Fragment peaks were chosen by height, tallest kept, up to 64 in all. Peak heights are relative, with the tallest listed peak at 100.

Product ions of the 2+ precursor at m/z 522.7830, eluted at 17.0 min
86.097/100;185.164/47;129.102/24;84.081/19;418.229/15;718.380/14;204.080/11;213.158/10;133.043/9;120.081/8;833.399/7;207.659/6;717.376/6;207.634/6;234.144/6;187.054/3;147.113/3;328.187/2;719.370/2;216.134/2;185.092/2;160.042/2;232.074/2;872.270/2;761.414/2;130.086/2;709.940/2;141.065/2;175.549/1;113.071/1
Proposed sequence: IVDPTTPSSK
Reliability: 99%
Runners-up: none found
Mods: none
Elemental formula: C45H77N11O17
Calculated mass: 1043.5499 Da
Cleavages seen: 5 of 9
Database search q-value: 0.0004
Protein: Cysteine-rich venom protein (A0A646QDZ8)
Residues: 369-378
Neutral mass: 1043.551 Da
Order not fixed by the main ion series: I1-V2, P4-T6, P7-S8
Peak identities:
| m/z | ion |
|---|---|
| 84.081 | K-NH3 immonium |
| 86.097 | L/I immonium |
| 129.102 | y1-H2O |
| 130.086 | y1-NH3 |
| 147.113 | y1 |
| 185.092 | int. PS |
| 185.164 | a2 |
| 213.158 | b2 |
| 216.134 | y2-H2O |
| 234.144 | y2 |
| 328.187 | b3 |
| 418.229 | y4 |
| 717.376 | y7 |

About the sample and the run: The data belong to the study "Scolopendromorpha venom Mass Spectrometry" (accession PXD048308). About 5 ug whole venom digested with an all-in-one trypsin kit, spiked with digested E. coli standard proteins; nanoLC C18 60 min gradient, Q Exactive HF data-dependent top-20 HCD, positive mode. The peptides come from proteins digested with trypsin. Note that the instrument was Q Exactive HF.